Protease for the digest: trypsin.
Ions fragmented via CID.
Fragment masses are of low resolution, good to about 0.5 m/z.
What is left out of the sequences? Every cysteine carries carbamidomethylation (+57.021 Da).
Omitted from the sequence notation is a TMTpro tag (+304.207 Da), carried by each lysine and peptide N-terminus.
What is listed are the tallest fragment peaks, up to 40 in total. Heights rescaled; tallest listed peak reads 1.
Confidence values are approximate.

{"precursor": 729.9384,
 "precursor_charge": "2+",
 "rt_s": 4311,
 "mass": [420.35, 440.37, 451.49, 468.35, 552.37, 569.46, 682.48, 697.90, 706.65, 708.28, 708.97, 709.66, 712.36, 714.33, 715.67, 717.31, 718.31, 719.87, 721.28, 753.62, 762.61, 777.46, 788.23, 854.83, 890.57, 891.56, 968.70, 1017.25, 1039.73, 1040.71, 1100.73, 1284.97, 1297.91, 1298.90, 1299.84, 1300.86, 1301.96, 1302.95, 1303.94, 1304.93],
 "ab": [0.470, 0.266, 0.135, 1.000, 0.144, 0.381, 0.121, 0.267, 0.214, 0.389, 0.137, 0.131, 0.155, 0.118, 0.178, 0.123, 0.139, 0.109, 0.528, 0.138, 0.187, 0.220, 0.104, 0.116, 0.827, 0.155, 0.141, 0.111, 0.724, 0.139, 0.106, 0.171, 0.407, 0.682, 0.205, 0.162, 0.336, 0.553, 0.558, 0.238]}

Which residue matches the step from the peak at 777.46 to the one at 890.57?
The gap equals 113.11 and corresponds to leucine or isoleucine (L/I), which has a residue mass of 113.08.

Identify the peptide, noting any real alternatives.
DANTALPLALR (prob. 99%)

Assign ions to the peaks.
420.35 [b1]; 552.37 [y5-NH3]; 569.46 [y5]; 682.48 [y6]; 721.28 [prec-H2O 2+]; 753.62 [y7]; 777.46 [b5]; 890.57 [b6]; 891.56 [b6 13C]; 968.70 [y9]; 1039.73 [y10]; 1040.71 [y10 13C]; 1100.73 [b8]; 1284.97 [b10]

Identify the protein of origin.
AP-5 complex subunit zeta-1 (AP5Z1, O43299), residues 782 to 792.